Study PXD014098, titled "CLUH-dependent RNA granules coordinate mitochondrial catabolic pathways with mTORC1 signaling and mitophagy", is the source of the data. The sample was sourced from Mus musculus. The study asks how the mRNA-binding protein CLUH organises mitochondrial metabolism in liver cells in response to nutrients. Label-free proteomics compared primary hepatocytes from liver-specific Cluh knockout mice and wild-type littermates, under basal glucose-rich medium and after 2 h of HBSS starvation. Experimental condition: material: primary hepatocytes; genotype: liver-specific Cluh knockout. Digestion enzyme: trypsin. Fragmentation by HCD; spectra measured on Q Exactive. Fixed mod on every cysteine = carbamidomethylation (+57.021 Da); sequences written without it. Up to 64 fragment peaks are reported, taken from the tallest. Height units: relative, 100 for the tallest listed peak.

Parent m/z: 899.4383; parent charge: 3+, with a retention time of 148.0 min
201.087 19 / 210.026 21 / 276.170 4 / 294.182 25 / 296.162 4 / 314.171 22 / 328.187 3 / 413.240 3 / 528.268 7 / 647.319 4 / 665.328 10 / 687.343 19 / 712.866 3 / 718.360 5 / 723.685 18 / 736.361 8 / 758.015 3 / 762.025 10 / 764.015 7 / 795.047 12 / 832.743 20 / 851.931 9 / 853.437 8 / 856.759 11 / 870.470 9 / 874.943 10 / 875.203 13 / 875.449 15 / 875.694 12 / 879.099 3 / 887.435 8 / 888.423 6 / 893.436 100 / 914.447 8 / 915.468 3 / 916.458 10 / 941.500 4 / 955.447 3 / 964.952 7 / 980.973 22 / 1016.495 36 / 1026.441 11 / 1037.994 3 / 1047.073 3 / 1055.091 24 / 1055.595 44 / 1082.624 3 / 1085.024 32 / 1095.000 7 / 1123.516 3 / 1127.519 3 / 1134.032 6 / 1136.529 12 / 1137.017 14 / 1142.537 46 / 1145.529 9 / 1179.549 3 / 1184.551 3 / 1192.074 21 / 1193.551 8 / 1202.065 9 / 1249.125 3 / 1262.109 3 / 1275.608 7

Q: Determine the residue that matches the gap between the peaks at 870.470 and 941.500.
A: The distance between the peaks is 71.030, which fits the residue mass of alanine (A), 71.037.

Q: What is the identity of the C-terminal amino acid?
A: Lysine (K).

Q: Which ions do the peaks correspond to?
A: y2 +FK (294.182), y7 (870.470), y8 +A (941.500), y15++ (851.931), y16++ +E (916.458), y17++ +E (980.973), y18++ +A (1016.495), y19++ +H (1085.024), y20++ +D (1142.537), y21++ +V (1192.074), y21+++ (795.047), y22+++ +L (832.743), b2 +EA (201.087), b3 +L (314.171), b4 +V (413.240), b5 +D (528.268), b6 +H (665.328), b7 +A (736.361), b20++ (1095.000), b21++ +T (1145.529), b22++ +L (1202.065), b23++ +F (1275.608), y2-H2O (276.170), y20-NH3++ (1134.032), b3-H2O (296.162), b6-H2O (647.319), b7-H2O (718.360), b10-H2O (1123.516), b18-H2O++ (955.447), b21-H2O++ (1136.529), b21-NH3++ (1137.017), b22-NH3++ (1193.551), p-H2O+++ (893.436), internal-LVD (328.187)

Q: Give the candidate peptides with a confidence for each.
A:
* EALVDHAEEFSGRGEQATFNTLFK 99%